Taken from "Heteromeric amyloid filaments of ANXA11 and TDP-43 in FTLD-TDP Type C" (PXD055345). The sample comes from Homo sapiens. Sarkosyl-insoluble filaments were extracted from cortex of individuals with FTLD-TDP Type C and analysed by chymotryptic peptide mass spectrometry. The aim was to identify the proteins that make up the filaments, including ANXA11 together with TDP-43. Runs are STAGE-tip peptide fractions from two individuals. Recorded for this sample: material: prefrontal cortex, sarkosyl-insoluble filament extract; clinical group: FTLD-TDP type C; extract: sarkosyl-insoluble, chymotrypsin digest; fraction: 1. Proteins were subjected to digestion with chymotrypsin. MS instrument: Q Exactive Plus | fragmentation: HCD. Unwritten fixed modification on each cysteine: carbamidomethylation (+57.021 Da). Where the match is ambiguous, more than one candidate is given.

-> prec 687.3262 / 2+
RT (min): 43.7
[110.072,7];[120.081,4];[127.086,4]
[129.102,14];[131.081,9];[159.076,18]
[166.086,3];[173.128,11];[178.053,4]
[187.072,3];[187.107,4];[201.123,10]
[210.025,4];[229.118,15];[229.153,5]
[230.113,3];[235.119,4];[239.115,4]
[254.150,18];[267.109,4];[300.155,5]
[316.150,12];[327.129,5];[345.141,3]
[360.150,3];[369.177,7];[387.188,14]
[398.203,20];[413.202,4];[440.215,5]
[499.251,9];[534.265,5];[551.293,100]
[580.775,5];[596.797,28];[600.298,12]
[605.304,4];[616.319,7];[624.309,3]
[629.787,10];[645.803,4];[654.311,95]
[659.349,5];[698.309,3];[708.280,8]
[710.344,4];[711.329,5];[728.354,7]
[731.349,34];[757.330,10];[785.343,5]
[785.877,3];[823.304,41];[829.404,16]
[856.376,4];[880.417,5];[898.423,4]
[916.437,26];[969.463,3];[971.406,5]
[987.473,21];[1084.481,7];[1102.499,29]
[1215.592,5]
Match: ASLDASTQTTHEL - 90%
PTMs: none | Chemical formula: C56H92N16O24 | Error: -6.7 ppm | Matched intensity: 36% | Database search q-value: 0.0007
Fragment ions:
| m/z | ion |
|---|---|
| 110.072 | imm. H |
| 131.081 | a2+ |
| 159.076 | b2+ |
| 254.150 | b3-H2O+ |
| 300.155 | internal-LDA |
| 316.150 | internal-SLD |
| 369.177 | b4-H2O+ |
| 387.188 | b4+ |
| 398.203 | y3+ |
| 440.215 | b5-H2O+ |
| 499.251 | y4+ |
| 600.298 | y5+ |
| 710.344 | y6-H2O+ |
| 711.329 | y6-NH3+ |
| 728.354 | y6+ |
| 757.330 | b8-NH3+ |
| 829.404 | y7+ |
| 898.423 | y8-H2O+ |
| 916.437 | y8+ |
| 969.463 | y9-H2O+ |
| 987.473 | y9+ |
| 1084.481 | y10-H2O+ |
| 1102.499 | y10+ |
| 1215.592 | y11+ |